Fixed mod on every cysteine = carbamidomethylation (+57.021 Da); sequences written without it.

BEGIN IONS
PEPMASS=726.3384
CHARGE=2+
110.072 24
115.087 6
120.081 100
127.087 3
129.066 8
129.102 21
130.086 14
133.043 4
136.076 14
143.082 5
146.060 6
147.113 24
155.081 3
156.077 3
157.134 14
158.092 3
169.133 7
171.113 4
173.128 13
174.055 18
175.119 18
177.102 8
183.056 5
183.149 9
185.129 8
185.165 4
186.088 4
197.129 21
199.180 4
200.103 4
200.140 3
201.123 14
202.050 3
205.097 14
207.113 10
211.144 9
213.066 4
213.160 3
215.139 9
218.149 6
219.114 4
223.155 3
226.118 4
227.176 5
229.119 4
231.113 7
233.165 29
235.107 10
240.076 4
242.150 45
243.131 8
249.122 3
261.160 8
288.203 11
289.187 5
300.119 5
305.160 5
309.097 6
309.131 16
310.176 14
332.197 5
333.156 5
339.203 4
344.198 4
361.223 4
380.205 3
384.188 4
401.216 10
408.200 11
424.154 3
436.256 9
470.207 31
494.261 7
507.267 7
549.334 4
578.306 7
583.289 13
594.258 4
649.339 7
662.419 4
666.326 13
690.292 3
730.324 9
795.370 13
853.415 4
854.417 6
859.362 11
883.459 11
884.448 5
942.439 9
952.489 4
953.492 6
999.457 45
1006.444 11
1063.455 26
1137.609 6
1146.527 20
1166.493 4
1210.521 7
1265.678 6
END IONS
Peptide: GALFGFEM(ox)LCYK
Confidence: confident, 99%
Elemental formula: C67H98N14O18S2
Matched intensity: 45%
Backbone bonds with an ion: 10 of 11
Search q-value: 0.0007
Specificity: one end was not made by the enzyme
Residues whose order the peaks leave open: G1-A2
Assignments: 120.08 Imm-F | 129.07 b(2) | 129.10 y(1)-18 | 130.09 y(1)-17 | 133.04 Imm-C(cam) | 136.08 Imm-Y | 147.11 y(1) | 242.15 b(3) | 310.18 y(2) | 332.20 internal ALF | 424.15 internal FEM(ox) | 470.21 y(3) | 583.29 y(4) | 666.33 y(5)-64 | 730.32 y(5) | 795.37 y(6)-64 | 859.36 y(6) | 942.44 y(7)-64 | 999.46 y(8)-64 | 1006.44 y(7) | 1063.46 y(8) | 1146.53 y(9)-64 | 1210.52 y(9)

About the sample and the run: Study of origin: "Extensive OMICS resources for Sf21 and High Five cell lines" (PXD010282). Species listed for the study: Spodoptera frugiperda and Trichoplusia ni. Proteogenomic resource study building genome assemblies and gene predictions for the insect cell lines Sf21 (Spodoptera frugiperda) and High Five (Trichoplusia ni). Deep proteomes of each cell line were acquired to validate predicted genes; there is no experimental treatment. Sample details: strain: Sf21; material: cells; extract: tryptic peptides, high pH reversed-phase prefractionated; method: MaxQuant Andromeda peak list, HCD FTMS. The digest was prepared with trypsin. Fragment peaks have been charge-reduced to 1+ wherever their charge could be determined.